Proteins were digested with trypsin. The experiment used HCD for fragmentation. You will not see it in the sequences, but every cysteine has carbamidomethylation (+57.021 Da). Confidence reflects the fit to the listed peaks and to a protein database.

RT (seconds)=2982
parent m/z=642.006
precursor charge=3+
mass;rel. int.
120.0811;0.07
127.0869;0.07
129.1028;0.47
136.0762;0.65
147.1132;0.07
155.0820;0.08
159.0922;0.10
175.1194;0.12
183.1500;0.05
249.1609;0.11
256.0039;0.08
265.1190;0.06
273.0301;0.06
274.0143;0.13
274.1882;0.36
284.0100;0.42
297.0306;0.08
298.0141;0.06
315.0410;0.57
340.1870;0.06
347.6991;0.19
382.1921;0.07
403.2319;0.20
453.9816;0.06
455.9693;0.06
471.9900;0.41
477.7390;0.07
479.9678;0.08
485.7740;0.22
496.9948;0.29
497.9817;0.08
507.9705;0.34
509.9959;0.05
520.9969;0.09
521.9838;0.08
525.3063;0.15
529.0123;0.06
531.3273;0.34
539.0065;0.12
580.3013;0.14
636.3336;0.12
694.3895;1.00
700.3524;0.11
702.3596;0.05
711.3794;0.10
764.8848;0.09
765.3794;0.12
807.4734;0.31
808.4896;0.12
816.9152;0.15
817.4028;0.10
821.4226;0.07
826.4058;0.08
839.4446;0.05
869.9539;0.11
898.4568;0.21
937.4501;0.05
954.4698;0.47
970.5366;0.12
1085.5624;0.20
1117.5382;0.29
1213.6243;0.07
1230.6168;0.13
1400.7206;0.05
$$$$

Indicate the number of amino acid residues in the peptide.
It has 15 residues.

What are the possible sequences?
KGPLEWQDYIYKEVR
Estimated probability: 0.99

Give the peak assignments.
127.0869  int(GP-CO)
136.0762  imm Y
155.0820  int(GP)
159.0922  imm W
175.1194  y1
274.1882  y2
340.1870  int(PLE)
347.6991  y5(2+)
403.2319  y3
477.7390  b8(2+)
485.7740  y7(2+)
525.3063  b5
531.3273  y4
580.3013  y13(3+)
636.3336  prec-NH3(3+)
694.3895  y5
700.3524  y10(2+)
711.3794  b6
764.8848  y11(2+)
765.3794  y11(2+) 13C
807.4734  y6
816.9152  b13-H2O(2+)
817.4028  b13-NH3(2+)
821.4226  y12(2+)
839.4446  b7
869.9539  y13(2+)
898.4568  y14(2+)
937.4501  b8-NH3
954.4698  b8
970.5366  y7
1085.5624  y8
1117.5382  b9
1213.6243  y9
1230.6168  b10